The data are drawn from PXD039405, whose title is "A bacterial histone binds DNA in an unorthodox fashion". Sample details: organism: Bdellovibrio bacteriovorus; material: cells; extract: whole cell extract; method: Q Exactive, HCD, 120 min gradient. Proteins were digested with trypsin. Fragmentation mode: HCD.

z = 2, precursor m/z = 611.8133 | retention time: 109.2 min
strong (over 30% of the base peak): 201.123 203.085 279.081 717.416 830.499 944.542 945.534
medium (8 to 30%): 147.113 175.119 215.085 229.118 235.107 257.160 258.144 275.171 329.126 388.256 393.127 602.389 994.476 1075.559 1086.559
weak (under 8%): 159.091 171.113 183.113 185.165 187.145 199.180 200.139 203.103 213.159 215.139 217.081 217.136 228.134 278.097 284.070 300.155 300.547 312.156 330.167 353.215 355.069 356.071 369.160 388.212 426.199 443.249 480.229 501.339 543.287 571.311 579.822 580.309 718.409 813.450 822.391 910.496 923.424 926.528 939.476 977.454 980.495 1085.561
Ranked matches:
- M(ox)MNLDTLLQK (55%)
- MM(ox)NLDTLLQK (40%)
Source protein: 2-oxoadipate dioxygenase/decarboxylase (B9G79_07120, A0A1Z3N7B6); Position in protein: 1-10; Protein's organism: Bdellovibrio bacteriovorus
Ion assignments (top candidate):
147.11 y1
215.09 b2-CH4SO
257.16 y2-H2O
258.14 y2-NH3
275.17 y2
279.08 b2
312.16 internal LDT-H2O
329.13 b3-CH4SO
330.17 internal LDT
388.26 y3
393.13 b3
443.25 internal LDTL
501.34 y4
602.39 y5
717.42 y6
830.50 y7
926.53 y8-H2O
944.54 y8